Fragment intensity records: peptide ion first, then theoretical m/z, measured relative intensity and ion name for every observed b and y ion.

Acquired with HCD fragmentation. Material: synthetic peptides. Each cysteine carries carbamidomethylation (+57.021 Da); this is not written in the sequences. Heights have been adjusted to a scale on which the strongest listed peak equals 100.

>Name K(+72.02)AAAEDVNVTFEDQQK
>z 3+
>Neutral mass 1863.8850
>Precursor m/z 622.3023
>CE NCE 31
Ion m/z|INTENSITY|Ion
147.113|42|y1+
272.160|17|b2+
275.171|10|y2+
329.656|11|b6++
343.198|41|b3+
379.190|20|b7++
397.688|25|y6++
414.235|52|b4+
448.211|8|y7++
485.746|6|b9++
518.257|33|y4+
536.269|16|b10++
543.277|18|b5+
554.767|14|y9++
604.301|17|y10++
647.299|47|y5+
658.304|100|b6+
726.336|5|y12++
757.373|17|b7+
794.368|58|y6+
871.416|47|b8+
895.416|60|y7+
970.484|6|b9+
994.484|4|y8+
1108.527|14|y9+
1664.776|2|y15+
END

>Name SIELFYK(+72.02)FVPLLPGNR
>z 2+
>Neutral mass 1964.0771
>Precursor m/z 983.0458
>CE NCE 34
Ion m/z|INTENSITY|Ion
175.119|17|y1+
201.123|27|b2+
330.166|37|b3+
346.183|2|y3+
443.236|72|y4+
556.320|10|y5+
590.318|6|b5+
669.404|3|y6+
753.382|3|b6+
766.457|100|y7+
865.525|30|y8+
953.498|2|b7+
1012.594|53|y9+
1212.710|31|y10+
1375.773|33|y11+
1522.842|16|y12+
1522.856|16|b12+
1635.926|3|y13+
END

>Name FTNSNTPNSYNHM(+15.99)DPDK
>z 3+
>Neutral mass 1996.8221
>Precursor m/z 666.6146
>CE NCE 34
Ion m/z|INTENSITY|Ion
147.113|19|y1+
249.123|29|b2+
262.140|12|y2+
359.193|100|y3+
363.166|3|b3+
450.198|2|b4+
474.219|8|y4+
518.214|2|y8++
561.730|2|y9++
618.751|4|y10++
621.255|11|y5+
667.278|64|y11++
717.801|21|y12++
758.314|14|y6+
774.823|4|y13++
818.339|11|y14++
872.357|15|y7+
875.360|9|y15++
925.884|5|y16++
926.366|5|b16++
1035.420|11|y8+
1122.452|14|y9+
1236.495|9|y10+
1333.548|44|y11+
1434.595|4|y12+
END

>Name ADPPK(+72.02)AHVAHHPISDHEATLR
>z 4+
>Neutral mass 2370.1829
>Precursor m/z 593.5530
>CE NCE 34
Ion m/z|INTENSITY|Ion
175.119|17|y1+
187.071|28|b2+
288.203|4|y2+
363.698|17|y6++
389.251|11|y3+
395.198|1|b7++
421.212|3|y7++
425.886|10|y11+++
460.288|52|y4+
464.728|16|y8++
471.573|4|y12+++
495.252|2|y13+++
521.270|9|y9++
528.274|2|y14+++
569.796|100|y10++
573.961|2|y15+++
589.330|41|y5+
597.640|3|y16+++
638.326|25|y11++
652.330|2|b6+
664.345|6|y17+++
696.696|54|y18+++
706.855|6|y12++
726.389|35|y6+
729.047|33|y19+++
742.374|5|y13++
791.908|5|y14++
841.416|10|y7+
860.437|6|y15++
895.956|7|y16++
928.448|46|y8+
996.014|4|y17++
1041.532|13|y9+
1044.540|6|y18++
1138.585|96|y10+
1275.644|8|y11+
1412.703|3|y12+
END

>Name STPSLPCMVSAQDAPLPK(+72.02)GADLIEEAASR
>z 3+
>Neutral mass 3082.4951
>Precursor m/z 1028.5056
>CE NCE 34
Ion m/z|INTENSITY|Ion
175.119|36|y1+
286.140|14|b3+
333.188|10|y3+
404.225|8|y4+
533.268|13|y5+
662.310|18|y6+
714.870|100|y13++
775.394|19|y7+
819.938|6|y15++
888.479|21|y8+
976.976|7|b18++
1003.505|9|y9+
1074.543|19|y10+
1131.564|51|y11+
1331.680|15|y12+
1428.733|93|y13+
1638.870|19|y15+
END

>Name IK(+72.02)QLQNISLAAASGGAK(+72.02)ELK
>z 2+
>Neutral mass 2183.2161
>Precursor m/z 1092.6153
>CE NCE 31
Ion m/z|INTENSITY|Ion
147.113|12|y1+
260.197|9|y2+
314.207|44|b2+
389.239|3|y3+
442.266|41|b3+
502.275|2|y10++
555.350|19|b4+
589.356|13|y4+
660.393|7|y5+
683.409|20|b5+
705.901|1|b13++
717.414|7|y6+
774.436|24|y7+
797.452|14|b6+
798.441|11|b16++
861.468|38|y8+
910.536|26|b7+
932.505|34|y9+
997.568|7|b8+
1003.542|38|y10+
1074.579|52|y11+
1110.652|1|b9+
1181.689|9|b10+
1187.663|17|y12+
1252.726|2|b11+
1274.695|100|y13+
1323.763|1|b12+
1387.779|13|y14+
1501.822|29|y15+
1595.875|1|b16+
1629.881|23|y16+
1742.965|17|y17+
1871.023|9|y18+
1925.034|1|b18+
END